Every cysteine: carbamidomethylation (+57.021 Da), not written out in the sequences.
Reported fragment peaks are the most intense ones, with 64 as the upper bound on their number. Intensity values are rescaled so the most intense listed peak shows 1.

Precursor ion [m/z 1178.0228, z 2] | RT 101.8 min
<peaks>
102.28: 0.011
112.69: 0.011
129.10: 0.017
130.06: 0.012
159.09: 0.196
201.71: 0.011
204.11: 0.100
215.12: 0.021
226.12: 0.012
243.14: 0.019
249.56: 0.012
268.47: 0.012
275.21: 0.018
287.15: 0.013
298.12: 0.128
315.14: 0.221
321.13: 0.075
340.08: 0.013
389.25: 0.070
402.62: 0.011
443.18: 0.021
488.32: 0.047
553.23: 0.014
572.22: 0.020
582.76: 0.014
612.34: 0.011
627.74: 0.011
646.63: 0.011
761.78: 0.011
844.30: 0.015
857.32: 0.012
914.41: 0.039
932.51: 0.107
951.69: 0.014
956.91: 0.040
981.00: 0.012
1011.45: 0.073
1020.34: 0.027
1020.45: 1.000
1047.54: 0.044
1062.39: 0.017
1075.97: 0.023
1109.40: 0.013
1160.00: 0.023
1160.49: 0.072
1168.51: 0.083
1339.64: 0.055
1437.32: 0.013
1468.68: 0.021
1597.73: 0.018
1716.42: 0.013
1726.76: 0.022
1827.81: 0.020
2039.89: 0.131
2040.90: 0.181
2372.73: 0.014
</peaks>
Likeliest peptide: WQPDTEEEYEDSSGNVVNKK via the M+1 peak
Conf.: good, 90%
Mods: none
Calculated monoisotopic mass: 2353.0346 Da
Intensity explained: 80%
Organism: Homo sapiens
Observed mass: 2354.031 Da (M+1 peak)
Residues whose order the peaks leave open: W1-Q2, P3-D4, Y9-E10, S12-V16
Fragment annotation:
<peaks>
102.28: 0.011 [?]
112.69: 0.011 [?]
129.10: 0.017 [y1-H2O]
130.06: 0.012 [?]
159.09: 0.196 [Imm-W]
201.71: 0.011 [?]
204.11: 0.100 [?]
215.12: 0.021 [?]
226.12: 0.012 [internal QP]
243.14: 0.019 [internal NK]
249.56: 0.012 [?]
268.47: 0.012 [?]
275.21: 0.018 [y2]
287.15: 0.013 [a2]
298.12: 0.128 [b2-NH3]
315.14: 0.221 [b2]
321.13: 0.075 [?]
340.08: 0.013 [?]
389.25: 0.070 [y3]
402.62: 0.011 [?]
443.18: 0.021 [internal PDTE]
488.32: 0.047 [y4]
553.23: 0.014 [?]
572.22: 0.020 [internal PDTEE]
582.76: 0.014 [?]
612.34: 0.011 [?]
627.74: 0.011 [?]
646.63: 0.011 [?]
761.78: 0.011 [?]
844.30: 0.015 [?]
857.32: 0.012 [?]
914.41: 0.039 [y16^2]
932.51: 0.107 [y9]
951.69: 0.014 [?]
956.91: 0.040 [?]
981.00: 0.012 [?]
1011.45: 0.073 [y18-H2O^2]
1020.34: 0.027 [?]
1020.45: 1.000 [y18^2]
1047.54: 0.044 [y10]
1062.39: 0.017 [?]
1075.97: 0.023 [y19-NH3^2]
1109.40: 0.013 [?]
1160.00: 0.023 [?]
1160.49: 0.072 [?]
1168.51: 0.083 [precursor-H2O^2]
1339.64: 0.055 [y12]
1437.32: 0.013 [?]
1468.68: 0.021 [y13]
1597.73: 0.018 [y14]
1716.42: 0.013 [?]
1726.76: 0.022 [y15]
1827.81: 0.020 [y16]
2039.89: 0.131 [y18]
2040.90: 0.181 [y18 13C]
2372.73: 0.014 [?]
</peaks>

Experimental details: The sample was sourced from Homo sapiens. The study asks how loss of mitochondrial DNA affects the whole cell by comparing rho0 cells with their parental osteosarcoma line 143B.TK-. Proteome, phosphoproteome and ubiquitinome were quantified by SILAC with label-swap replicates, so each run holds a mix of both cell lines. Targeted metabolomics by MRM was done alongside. The peptides result from digestion with trypsin. Fragmentation mode: HCD.